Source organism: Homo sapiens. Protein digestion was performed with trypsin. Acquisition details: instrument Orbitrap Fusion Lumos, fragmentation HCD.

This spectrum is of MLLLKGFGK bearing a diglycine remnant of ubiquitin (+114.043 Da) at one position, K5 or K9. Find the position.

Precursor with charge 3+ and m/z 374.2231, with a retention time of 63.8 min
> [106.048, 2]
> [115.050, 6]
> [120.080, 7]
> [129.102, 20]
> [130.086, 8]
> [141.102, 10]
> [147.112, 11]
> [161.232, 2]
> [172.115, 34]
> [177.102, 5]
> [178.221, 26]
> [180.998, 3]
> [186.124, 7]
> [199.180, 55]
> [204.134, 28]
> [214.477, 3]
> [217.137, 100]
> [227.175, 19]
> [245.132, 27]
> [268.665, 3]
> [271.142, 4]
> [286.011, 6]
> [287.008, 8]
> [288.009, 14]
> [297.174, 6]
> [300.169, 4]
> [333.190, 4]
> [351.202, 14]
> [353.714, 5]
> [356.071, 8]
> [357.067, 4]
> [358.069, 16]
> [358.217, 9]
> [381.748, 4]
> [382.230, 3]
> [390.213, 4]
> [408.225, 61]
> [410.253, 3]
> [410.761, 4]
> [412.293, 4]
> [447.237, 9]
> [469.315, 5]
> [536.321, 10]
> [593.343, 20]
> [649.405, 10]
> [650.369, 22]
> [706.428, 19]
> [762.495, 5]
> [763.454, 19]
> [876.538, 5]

Agreement with y2+ at 204.134, y3+ at 351.202 and y4+ at 408.225 is found for K5 but not for K9. The site is K5: MLLLK(+114.04)GFGK.

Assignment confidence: confident, 99%
Fragment ions: 120.080 immonium F | 129.102 y1-H2O+ | 130.086 y1-NH3+ | 147.112 y1+ | 186.124 y2-H2O+ | 199.180 int. LL-CO | 204.134 y2+ | 217.137 a2+ | 227.175 int. LL | 245.132 b2+ | 300.169 int. K(+114.04)G | 351.202 y3+ | 358.217 b3+ | 382.230 y6++ | 390.213 y4-H2O+ | 408.225 y4+ | 447.237 int. K(+114.04)GF | 469.315 int. LLK(+114.04) | 650.369 y5+ | 763.454 y6+ | 876.538 y7+